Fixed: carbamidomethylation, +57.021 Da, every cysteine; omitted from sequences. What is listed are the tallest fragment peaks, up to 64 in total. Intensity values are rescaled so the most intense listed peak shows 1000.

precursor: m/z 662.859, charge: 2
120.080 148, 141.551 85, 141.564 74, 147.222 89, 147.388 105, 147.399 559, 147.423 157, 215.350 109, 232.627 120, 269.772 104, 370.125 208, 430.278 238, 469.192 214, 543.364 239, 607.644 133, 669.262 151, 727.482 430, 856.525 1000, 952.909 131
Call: [Gln->pyro-Glu]-QEEVEALIAALR - secure, 99%
Matched intensity: 58%
Backbone bonds with an ion: 6 of 11
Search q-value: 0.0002
Organism: Trichoplusia ni
Measured neutral mass: 1323.703 Da
Order not fixed by the main ion series: Q1-E3, A9-R12
Identified fragments:
120.080 148 "?", 141.551 85 "?", 141.564 74 "?", 147.222 89 "?", 147.388 105 "?", 147.399 559 "?", 147.423 157 "?", 215.350 109 "?", 232.627 120 "?", 269.772 104 "?", 370.125 208 "b3", 430.278 238 "y4", 469.192 214 "b4", 543.364 239 "y5", 607.644 133 "?", 669.262 151 "b6", 727.482 430 "y7", 856.525 1000 "y8", 952.909 131 "?"

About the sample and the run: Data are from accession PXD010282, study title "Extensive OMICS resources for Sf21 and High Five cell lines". The study's record names Spodoptera frugiperda and Trichoplusia ni. Sample conditions: strain: High Five; material: cells; extract: tryptic peptides, high pH reversed-phase prefractionated; method: MaxQuant Andromeda peak list, HCD FTMS. The proteins were cleaved with trypsin. Peaks come from MaxQuant's processed lists, in which most multiply charged fragments are given as 1+.